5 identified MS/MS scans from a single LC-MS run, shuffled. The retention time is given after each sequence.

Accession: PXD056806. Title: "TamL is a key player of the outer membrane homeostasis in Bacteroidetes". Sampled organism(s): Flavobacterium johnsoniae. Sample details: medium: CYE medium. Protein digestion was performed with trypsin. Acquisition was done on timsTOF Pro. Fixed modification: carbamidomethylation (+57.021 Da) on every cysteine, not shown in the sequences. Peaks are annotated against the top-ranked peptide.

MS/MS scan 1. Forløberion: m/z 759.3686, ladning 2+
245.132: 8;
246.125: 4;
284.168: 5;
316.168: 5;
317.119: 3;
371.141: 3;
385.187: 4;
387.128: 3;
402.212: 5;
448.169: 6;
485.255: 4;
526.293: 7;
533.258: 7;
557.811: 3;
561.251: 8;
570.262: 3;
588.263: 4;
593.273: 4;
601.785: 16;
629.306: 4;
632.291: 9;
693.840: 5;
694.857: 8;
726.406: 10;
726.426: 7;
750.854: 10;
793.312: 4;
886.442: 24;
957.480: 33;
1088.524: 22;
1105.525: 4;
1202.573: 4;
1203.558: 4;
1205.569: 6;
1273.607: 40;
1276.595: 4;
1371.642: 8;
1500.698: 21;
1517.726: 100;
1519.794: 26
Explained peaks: 245.132 b2; 284.168 y2; 316.168 b3; 526.293 y4; 533.258 a5; 561.251 b5; 593.273 y10-NH3^2; 601.785 y10^2; 632.291 b6; 693.840 y12^2; 726.406 y6; 750.854 prec-NH3^2; 886.442 y7; 957.480 y8; 1088.524 y9; 1105.525 b10; 1202.573 y10; 1273.607 y11; 1371.642 b12; 1517.726 prec
Proposed sequence: MLANMACSLIEHK (0.99)
tR = 68.1 min

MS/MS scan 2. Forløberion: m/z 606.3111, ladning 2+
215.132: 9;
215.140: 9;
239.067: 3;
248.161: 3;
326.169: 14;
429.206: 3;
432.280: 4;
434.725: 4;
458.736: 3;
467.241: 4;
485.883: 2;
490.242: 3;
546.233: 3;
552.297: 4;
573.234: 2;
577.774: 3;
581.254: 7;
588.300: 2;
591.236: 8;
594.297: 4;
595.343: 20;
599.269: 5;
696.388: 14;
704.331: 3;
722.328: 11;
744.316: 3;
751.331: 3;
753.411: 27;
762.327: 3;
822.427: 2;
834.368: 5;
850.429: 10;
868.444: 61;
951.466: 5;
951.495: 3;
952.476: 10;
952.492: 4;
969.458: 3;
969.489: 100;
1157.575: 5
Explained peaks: 215.140 a2; 248.161 y2; 326.169 b3-H2O; 432.280 y4; 434.725 y8^2; 595.343 y5; 599.269 b6-H2O; 696.388 y6; 753.411 y7; 762.327 b7-H2O; 850.429 y8-H2O; 868.444 y8; 951.466 y9-H2O; 952.476 y9-NH3; 969.489 y9
Proposed sequence: EITN[Deamidated]GTYALTK (0.99)
tR = 35.0 min

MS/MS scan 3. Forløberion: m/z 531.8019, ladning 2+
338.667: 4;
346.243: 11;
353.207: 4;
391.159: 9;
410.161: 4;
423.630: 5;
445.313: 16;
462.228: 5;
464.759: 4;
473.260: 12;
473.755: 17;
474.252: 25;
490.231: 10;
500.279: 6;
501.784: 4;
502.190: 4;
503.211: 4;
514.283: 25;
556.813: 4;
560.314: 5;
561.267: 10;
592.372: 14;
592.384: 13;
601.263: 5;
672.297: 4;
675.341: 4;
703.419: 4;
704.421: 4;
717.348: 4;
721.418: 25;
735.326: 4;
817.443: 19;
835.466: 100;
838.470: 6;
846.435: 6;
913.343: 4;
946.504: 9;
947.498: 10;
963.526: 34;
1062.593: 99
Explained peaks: 346.243 y3; 391.159 int. NEF; 445.313 y4; 473.260 y8-H2O^2; 473.755 y8-NH3^2; 490.231 int. NEFV; 592.384 y5; 601.263 b5-NH3; 703.419 y6-H2O; 717.348 b6; 721.418 y6; 817.443 y7-H2O; 835.466 y7; 946.504 y8-NH3; 963.526 y8; 1062.593 prec
Proposed sequence: VQNEFVAKK (0.99)
tR = 11.5 min

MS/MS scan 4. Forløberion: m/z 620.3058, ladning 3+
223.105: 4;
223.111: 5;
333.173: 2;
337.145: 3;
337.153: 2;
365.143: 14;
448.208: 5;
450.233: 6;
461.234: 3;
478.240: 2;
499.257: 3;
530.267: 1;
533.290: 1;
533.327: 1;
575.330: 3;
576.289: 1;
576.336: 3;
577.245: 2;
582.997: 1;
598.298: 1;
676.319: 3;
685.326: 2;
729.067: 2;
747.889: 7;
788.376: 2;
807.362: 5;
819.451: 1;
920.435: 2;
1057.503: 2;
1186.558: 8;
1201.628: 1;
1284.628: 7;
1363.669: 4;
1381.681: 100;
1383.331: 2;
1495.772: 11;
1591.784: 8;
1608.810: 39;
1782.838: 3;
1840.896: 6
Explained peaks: 223.105 a2; 333.173 y3; 337.153 a3; 365.143 b3; 448.208 y4; 461.234 b9-H2O^2; 575.330 int. PVGAHL; 577.245 y5; 676.319 y6; 747.889 y14^2; 807.362 y7; 920.435 y8; 1057.503 y9; 1284.628 y12; 1363.669 y13-H2O; 1381.681 y13; 1591.784 y15-NH3; 1608.810 y15
Proposed sequence: SYNLPVGAHLMVEN[Deamidated]GEK (0.98)
tR = 60.5 min

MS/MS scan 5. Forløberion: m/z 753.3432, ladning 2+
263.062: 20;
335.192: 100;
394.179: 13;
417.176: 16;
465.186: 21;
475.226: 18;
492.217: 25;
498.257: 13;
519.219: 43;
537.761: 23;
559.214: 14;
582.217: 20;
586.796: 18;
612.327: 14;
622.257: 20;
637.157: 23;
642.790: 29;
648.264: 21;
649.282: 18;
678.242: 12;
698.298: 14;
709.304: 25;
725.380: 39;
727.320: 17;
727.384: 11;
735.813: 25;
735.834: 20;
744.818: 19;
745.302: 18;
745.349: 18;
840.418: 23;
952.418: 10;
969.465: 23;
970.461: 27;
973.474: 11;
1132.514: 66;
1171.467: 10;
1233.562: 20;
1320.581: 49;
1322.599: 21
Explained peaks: 335.192 y3; 498.257 y4; 519.219 b5-H2O; 648.264 b6-H2O; 725.380 y6; 744.818 prec-NH3^2; 840.418 y7; 952.418 y8-NH3; 969.465 y8; 970.461 y8+i; 1132.514 y9; 1233.562 y10; 1320.581 y11
Proposed sequence: GQSTYEN[Deamidated]NLYSTK (0.90) or GQSTYENN[Deamidated]LYSTK (0.10)
These differ only in where the modification sits.
tR = 24.0 min